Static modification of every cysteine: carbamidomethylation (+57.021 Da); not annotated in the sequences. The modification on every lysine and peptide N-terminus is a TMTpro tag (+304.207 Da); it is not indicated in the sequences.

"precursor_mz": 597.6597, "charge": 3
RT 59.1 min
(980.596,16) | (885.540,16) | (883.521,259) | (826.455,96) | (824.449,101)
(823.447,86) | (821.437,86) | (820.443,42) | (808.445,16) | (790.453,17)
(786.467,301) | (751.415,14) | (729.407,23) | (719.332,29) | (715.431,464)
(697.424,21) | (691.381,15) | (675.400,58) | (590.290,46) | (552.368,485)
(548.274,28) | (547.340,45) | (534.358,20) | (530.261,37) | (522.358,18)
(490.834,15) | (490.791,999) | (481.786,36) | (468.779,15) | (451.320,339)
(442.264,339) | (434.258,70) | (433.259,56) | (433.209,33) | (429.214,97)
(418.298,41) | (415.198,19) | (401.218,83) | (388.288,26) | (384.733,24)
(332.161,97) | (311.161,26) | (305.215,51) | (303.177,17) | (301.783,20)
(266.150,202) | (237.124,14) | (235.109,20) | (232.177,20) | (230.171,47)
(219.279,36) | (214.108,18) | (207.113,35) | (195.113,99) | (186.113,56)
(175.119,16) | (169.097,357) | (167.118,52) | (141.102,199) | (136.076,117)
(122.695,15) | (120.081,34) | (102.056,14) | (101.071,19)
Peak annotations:
175.119 → y1
303.177 → y2
590.290 → y5
719.332 → y6
434.258 → b1
547.340 → b2
675.400 → b3
415.198 → y3-NH3
101.071 → Q immonium
102.056 → E immonium
305.215 → cleaved tag
Top hit: EIQIGNLEASEQR - strong, 90%
Chemical formula: C69[13C]7H128N20[15N]2O27
Intensity explained: 6%
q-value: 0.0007
Precursor neutral mass: 1789.957 Da

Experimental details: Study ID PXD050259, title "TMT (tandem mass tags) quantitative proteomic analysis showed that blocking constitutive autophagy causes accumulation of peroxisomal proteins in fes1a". Sample from Arabidopsis thaliana. The sample: material: seedlings; medium: MS solid medium. The proteins had been digested by trypsin. Acquisition details: instrument Q Exactive HF, fragmentation HCD.